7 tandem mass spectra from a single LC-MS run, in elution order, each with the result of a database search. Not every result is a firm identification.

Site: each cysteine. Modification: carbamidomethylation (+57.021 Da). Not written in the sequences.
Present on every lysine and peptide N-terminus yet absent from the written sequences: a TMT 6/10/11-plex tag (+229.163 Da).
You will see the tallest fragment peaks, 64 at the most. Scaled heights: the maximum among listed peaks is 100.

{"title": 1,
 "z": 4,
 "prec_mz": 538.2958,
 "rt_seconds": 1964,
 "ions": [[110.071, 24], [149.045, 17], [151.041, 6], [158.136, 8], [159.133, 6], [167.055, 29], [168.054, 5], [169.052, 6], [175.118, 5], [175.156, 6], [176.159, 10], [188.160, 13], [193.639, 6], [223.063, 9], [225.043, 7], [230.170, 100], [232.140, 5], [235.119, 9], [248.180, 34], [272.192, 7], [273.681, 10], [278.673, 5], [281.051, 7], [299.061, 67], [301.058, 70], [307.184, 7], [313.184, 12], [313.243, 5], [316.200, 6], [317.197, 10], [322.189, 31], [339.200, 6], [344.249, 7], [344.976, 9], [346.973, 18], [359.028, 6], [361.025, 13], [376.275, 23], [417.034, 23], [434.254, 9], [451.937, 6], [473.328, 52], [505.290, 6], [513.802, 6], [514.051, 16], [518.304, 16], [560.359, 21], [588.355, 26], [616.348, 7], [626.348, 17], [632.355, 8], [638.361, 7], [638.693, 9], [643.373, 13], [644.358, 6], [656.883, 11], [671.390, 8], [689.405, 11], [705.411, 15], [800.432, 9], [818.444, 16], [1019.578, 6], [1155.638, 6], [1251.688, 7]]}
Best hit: RTS(+79.97)SPHKEESPK
Probability: 40%
Next best: RTSS(+79.97)PHKEESPK [30%]; RT(+79.97)SSPHKEESPK [25%]
Peak assignments under the best match: 110.071 imm. H, 193.639 b1++, 230.170 whole tag, 278.673 b3-H3PO4++, 322.189 b4-H3PO4++, 376.275 y1, 473.328 y2, 513.802 precursor-H3PO4++++, 560.359 y3, 588.355 y6++, 616.348 int. KEE, 643.373 b4-H3PO4, 656.883 y7++, 671.390 y4-H2O, 689.405 y4, 705.411 y8++, 800.432 y5-H2O, 818.444 y5

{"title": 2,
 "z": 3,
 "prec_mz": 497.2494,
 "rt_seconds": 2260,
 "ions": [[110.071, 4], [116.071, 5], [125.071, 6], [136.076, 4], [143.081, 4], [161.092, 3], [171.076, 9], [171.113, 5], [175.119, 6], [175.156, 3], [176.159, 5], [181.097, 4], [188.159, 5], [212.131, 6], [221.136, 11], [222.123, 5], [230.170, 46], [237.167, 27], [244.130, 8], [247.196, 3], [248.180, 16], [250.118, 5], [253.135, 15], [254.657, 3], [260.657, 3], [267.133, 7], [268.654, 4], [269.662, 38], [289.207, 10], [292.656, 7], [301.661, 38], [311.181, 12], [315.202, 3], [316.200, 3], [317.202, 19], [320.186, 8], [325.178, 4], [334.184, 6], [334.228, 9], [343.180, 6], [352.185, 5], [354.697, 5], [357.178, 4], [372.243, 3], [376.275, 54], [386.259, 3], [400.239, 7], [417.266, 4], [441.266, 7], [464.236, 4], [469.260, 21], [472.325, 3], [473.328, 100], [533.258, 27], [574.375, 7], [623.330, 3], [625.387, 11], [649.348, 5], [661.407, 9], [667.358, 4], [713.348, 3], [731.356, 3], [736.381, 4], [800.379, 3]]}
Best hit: SM(+15.99)S(+79.97)PTSTPK
Probability: 98%
Next best: n/a
Molecular formula: C54[13C]8H107N12[15N]2O23PS
Peak assignments: 230.170 whole tag, 237.167 y2++, 289.207 a1, 317.202 b1, 376.275 y1, 400.239 b2-CH4SO, 464.236 b2, 473.328 y2, 533.258 b3-H3PO4, 574.375 y3, 661.407 y4, 731.356 b5-H3PO4

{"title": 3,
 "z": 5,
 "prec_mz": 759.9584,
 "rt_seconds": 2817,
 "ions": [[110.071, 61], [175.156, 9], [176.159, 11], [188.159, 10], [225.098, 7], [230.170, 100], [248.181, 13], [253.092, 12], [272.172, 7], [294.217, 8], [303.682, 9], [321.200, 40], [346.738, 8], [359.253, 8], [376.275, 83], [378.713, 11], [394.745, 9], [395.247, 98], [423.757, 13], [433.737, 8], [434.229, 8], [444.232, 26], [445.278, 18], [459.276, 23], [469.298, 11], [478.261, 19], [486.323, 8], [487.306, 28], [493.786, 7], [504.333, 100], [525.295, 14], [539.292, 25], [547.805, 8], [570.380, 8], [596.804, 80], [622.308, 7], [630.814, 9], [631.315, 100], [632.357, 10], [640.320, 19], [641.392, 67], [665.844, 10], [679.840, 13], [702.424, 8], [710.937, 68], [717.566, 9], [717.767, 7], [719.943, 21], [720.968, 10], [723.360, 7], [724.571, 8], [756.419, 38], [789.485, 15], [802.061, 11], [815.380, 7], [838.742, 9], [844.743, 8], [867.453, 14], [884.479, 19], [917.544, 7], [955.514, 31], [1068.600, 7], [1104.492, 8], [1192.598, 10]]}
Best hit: KSDGACDS(+79.97)PSSDKENS(+79.97)SQIAQDHQK
Probability: 30%
Next best: KSDGACDS(+79.97)PSS(+79.97)DKENSSQIAQDHQK [30%]; KSDGACDS(+79.97)PSSDKENSS(+79.97)QIAQDHQK [30%]; KSDGACDS(+79.97)PS(+79.97)SDKENSSQIAQDHQK [10%]
Peak assignments under the best match: 110.071 imm. H, 225.098 int. DH-CO, 230.170 whole tag, 253.092 int. DH, 294.217 b1++, 321.200 y3++, 359.253 y1-NH3, 376.275 y1, 378.713 y4++, 395.247 b3++, 423.757 b4++, 433.737 y5-H2O++, 434.229 y5-NH3++, 459.276 b5++, 478.261 y6++, 486.323 y2-H2O, 487.306 y2-NH3, 504.333 y2, 539.292 b6++, 596.804 b7++, 631.315 b8-H3PO4++, 641.392 y3, 679.840 b9-H3PO4++, 723.360 b10-H3PO4++, 756.419 y4, 789.485 b3, 867.453 y5-NH3, 884.479 y5, 917.544 b5, 955.514 y6, 1068.600 y7, 1192.598 b7

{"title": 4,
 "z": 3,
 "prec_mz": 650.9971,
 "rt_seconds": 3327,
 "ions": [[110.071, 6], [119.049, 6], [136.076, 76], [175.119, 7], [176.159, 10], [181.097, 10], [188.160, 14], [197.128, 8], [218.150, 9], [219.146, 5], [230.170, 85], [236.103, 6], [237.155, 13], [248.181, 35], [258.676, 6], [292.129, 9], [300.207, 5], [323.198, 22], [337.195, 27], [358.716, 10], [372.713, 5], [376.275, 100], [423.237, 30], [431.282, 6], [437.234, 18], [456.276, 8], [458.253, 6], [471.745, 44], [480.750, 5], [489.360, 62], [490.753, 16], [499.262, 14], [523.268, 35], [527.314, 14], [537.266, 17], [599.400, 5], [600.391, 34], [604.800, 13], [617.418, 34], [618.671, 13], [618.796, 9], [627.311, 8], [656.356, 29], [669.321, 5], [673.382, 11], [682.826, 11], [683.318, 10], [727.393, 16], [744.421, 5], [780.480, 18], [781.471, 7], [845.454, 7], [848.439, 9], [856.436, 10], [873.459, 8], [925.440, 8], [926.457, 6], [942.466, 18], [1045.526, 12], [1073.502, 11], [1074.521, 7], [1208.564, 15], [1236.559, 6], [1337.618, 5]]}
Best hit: SRAEAES(+79.97)MYQIK
Probability: 99%
Next best: n/a
Molecular formula: C75[13C]8H138N19[15N]2O28PS
Peak assignments: 136.076 imm. Y, 230.170 whole tag, 237.155 b2++, 292.129 int. YQ, 337.195 b4++, 372.713 b5++, 376.275 y1, 437.234 b6++, 456.276 b2-NH3, 471.745 b7-H3PO4++, 489.360 y2, 527.314 b3-NH3, 537.266 b8-H3PO4++, 600.391 y3-NH3, 617.418 y3, 618.796 b9-H3PO4++, 656.356 b4-NH3, 673.382 b4, 682.826 b10-H3PO4++, 727.393 b5-NH3, 744.421 b5, 780.480 y4, 856.436 b6-NH3, 873.459 b6

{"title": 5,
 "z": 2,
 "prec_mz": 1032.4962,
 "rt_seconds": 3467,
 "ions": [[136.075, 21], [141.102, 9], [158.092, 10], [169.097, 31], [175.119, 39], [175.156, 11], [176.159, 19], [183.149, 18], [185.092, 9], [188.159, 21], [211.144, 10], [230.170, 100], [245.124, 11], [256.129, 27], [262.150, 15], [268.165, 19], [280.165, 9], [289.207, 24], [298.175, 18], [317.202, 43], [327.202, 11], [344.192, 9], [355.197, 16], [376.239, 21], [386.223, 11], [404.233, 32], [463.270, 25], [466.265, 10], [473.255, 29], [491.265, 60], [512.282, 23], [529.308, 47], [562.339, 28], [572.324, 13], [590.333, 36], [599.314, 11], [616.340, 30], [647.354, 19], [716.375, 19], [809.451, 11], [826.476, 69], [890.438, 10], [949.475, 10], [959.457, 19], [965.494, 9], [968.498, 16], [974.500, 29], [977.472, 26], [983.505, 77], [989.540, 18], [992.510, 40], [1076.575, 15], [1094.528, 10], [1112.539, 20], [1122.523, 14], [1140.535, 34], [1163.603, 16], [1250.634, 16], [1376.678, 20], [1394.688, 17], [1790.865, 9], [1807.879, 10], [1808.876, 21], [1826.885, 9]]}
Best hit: SSSVGS(+79.97)SSSYPISPAVSR
Probability: 95%
Next best: n/a
Molecular formula: C81[13C]4H140N22[15N]O34P
Peak assignments: 136.075 imm. Y, 141.102 int. PA-CO, 158.092 y1-NH3, 169.097 int. PA, 175.119 y1, 183.149 int. PI-CO, 185.092 int. SP, 211.144 int. PI, 230.170 whole tag, 245.124 y2-NH3, 256.129 int. SPA, 262.150 y2, 268.165 int. PAV, 280.165 int. PIS-H2O, 289.207 a1, 298.175 int. PIS, 317.202 b1, 344.192 y3-NH3, 355.197 int. SPAV, 376.239 a2, 386.223 b2-H2O, 404.233 b2, 463.270 a3, 466.265 int. PISPA, 473.255 b3-H2O, 491.265 b3, 512.282 y5-NH3, 529.308 y5, 562.339 a4, 572.324 b4-H2O, 590.333 b4, 599.314 y6-NH3, 616.340 y6, 647.354 b5, 716.375 b6-H3PO4, 809.451 y8-NH3, 826.476 y8, 890.438 b8-H3PO4, 977.472 b9-H3PO4, 983.505 precursor-H3PO4++, 989.540 y9, 1076.575 y10, 1140.535 b10-H3PO4, 1163.603 y11, 1250.634 y12, 1376.678 y14-H3PO4

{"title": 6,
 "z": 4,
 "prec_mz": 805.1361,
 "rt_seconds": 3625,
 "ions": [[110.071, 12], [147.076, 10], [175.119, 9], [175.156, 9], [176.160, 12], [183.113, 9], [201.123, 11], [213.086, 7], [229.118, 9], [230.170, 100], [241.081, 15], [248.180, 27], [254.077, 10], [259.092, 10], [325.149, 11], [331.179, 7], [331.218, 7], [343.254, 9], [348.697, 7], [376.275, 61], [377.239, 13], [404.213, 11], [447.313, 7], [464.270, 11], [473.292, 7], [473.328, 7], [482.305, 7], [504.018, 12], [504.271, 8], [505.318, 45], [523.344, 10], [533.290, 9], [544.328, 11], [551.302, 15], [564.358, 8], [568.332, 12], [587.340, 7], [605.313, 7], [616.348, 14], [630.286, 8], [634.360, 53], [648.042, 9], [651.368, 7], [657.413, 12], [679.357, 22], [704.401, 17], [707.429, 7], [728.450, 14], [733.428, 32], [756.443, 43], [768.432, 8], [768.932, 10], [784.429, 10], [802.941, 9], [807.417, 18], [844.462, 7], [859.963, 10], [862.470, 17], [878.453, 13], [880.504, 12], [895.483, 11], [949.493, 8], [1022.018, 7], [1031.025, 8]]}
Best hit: FSSQQAATKQS(+79.97)NASS(+79.97)DVEVEEK
Probability: 50%
Next best: FSSQQAATKQS(+79.97)NAS(+79.97)SDVEVEEK [45%]
Peak assignments under the best match: 201.123 int. VE-CO, 229.118 int. VE, 230.170 whole tag, 241.081 int. EE-H2O, 259.092 int. EE, 376.275 y1, 377.239 b1, 464.270 b2, 505.318 y2, 533.290 b3-H2O, 551.302 b3, 616.348 y3-H2O, 634.360 y3, 651.368 a4, 679.357 b4, 704.401 b9++, 733.428 y4, 768.432 b10++, 768.932 b10++ iso1, 802.941 b11-H3PO4++, 807.417 b5, 844.462 y5-H2O, 859.963 b12-H3PO4++, 862.470 y5, 878.453 b6, 895.483 b13-H3PO4++, 949.493 b7

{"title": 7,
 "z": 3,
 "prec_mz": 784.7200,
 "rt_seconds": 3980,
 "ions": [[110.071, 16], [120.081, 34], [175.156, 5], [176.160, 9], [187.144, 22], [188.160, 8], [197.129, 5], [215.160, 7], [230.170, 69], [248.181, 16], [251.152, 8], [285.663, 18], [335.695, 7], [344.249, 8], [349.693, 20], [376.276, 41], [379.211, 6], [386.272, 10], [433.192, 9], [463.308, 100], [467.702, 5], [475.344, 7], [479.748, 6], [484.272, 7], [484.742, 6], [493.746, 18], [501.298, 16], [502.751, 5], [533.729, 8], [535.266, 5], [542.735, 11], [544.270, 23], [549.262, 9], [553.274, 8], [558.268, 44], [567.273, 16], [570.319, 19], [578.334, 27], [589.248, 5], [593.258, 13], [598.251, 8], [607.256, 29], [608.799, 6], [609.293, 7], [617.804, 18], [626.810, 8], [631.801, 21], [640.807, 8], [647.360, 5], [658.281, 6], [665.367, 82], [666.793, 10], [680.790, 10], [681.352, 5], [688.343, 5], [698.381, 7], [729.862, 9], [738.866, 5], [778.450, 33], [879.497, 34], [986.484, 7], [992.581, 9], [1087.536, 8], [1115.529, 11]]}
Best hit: RDS(+79.97)QSSNEFLTISDSK
Probability: 98%
Next best: n/a
Molecular formula: C90[13C]8H161N24[15N]2O38P
Peak assignments: 120.081 imm. F, 230.170 whole tag, 251.152 b2++, 285.663 b3-H3PO4++, 349.693 b4-H3PO4++, 376.276 y1, 386.272 b1, 433.192 b5-H2O++, 463.308 y2, 484.272 b2-NH3, 493.746 b7-H3PO4++, 501.298 b2, 533.729 b7-H2O++, 542.735 b7++, 558.268 b8-H3PO4++, 578.334 y3, 598.251 b8-H2O++, 607.256 b8++, 631.801 b9-H3PO4++, 647.360 y4-H2O, 665.367 y4, 680.790 b9++, 688.343 b10-H3PO4++, 698.381 b4-H3PO4, 738.866 b11-H3PO4++, 778.450 y5, 879.497 y6, 986.484 b7-H3PO4, 992.581 y7, 1115.529 b8-H3PO4

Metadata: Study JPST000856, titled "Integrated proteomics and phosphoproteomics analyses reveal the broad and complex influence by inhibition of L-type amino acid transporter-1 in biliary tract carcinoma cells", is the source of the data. The sample originates from Homo sapiens. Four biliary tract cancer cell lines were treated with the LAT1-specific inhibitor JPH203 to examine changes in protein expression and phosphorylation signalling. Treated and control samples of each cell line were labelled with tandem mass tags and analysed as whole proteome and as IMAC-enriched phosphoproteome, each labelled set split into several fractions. Sample details: strain: KKU-213; material: biliary tract cancer cells; extract: IMAC phosphopeptide enrichment. The proteins were cleaved with trypsin. Instrument: Q Exactive.